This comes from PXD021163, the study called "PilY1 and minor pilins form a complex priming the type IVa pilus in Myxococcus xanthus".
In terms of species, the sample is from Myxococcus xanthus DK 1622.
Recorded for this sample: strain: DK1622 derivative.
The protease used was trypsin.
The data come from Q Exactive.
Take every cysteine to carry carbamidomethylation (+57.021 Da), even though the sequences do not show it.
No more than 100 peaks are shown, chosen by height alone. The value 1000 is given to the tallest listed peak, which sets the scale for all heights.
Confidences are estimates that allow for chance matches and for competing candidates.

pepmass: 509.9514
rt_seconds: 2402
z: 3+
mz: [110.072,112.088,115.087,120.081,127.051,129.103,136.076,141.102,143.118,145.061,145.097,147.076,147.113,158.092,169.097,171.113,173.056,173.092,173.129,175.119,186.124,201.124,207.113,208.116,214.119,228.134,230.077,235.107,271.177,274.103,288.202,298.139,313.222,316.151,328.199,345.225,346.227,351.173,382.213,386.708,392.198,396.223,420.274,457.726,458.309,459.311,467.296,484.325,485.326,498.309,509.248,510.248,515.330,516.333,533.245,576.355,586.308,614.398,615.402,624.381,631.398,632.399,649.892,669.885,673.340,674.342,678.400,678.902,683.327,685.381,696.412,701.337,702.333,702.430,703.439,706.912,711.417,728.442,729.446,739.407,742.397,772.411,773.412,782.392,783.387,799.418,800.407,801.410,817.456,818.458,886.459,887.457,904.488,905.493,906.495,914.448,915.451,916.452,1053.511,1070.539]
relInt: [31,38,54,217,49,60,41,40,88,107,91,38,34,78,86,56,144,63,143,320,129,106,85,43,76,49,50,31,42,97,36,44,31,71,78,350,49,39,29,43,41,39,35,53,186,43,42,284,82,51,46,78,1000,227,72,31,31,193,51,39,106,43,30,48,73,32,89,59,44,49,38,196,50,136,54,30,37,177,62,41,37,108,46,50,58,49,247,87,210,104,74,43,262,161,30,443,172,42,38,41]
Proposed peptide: DGGFRPAVNVGLGLR - 99%
Modified residues: none | Calculated mass: 1526.8318 Da | Precursor error: +0.4 ppm | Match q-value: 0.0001 | From protein: Outer membrane beta-barrel domain-containing protein (MXAN_1329, Q1DCN7) | Species: Myxococcus xanthus
Fragment ions:
515.330 → y_5
914.448 → b_9
345.225 → y_3
175.119 → y_1
800.407 → b_8
516.333 → y_5 isotope
120.081 → immonium F
701.337 → b_7
614.398 → y_6
458.309 → y_4
728.442 → y_7
915.451 → b_9 isotope
173.056 → b_2
186.124 → int(VN-CO)
772.411 → a_8
145.061 → a_2
678.400 → y_13++
143.118 → int(AV-CO)
801.410 → b_8 isotope
169.097 → int(PA)
158.092 → y_1-NH3
328.199 → y_3-NH3
214.119 → int(VN)
886.459 → a_9
673.340 → a_7
533.245 → b_5
729.446 → y_7 isotope
678.902 → y_13++ isotope
171.113 → int(AV)
457.726 → b_9++
498.309 → y_10++
615.402 → y_6 isotope
230.077 → b_3
782.392 → b_8-H2O
346.227 → y_3 isotope
228.134 → int(GLG)
669.885 → y_13-NH3++
773.412 → a_8 isotope
683.327 → b_7-H2O
887.457 → a_9 isotope
459.311 → y_4 isotope
916.452 → b_9 2nd isotope
271.177 → y_2-NH3
1070.539 → b_11
141.102 → int(PA-CO)
351.173 → b_7++
1053.511 → b_11-NH3
112.088 → immonium R-NH3
711.417 → y_7-NH3
288.202 → y_2
674.342 → a_7 isotope
576.355 → y_11++
649.892 → y_12++
706.912 → y_14++